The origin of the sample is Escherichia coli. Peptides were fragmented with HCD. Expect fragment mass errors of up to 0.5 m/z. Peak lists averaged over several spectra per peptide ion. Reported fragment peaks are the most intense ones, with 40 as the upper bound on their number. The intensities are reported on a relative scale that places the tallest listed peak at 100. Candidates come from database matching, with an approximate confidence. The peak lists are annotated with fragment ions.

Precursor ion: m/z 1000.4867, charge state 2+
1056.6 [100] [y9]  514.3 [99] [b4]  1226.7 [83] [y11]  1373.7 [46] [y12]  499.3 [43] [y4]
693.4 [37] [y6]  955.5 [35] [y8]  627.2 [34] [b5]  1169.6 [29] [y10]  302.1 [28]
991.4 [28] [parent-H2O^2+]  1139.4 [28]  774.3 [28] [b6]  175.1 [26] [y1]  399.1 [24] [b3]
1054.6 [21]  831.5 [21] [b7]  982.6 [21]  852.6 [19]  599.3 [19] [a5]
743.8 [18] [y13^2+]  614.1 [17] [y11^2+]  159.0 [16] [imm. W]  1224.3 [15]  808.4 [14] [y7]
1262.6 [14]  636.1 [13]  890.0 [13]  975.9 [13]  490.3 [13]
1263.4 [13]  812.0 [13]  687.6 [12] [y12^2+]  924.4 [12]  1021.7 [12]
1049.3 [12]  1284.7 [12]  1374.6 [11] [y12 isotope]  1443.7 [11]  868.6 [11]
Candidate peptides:
#1 E(pyro)TWDLFGITFDGHPNLR: secure
Modifications: cyclisation to pyroglutamate on E1
Theoretical neutral mass: 1998.9588 Da
Bonds covered: 11 of 16
Organism: Escherichia coli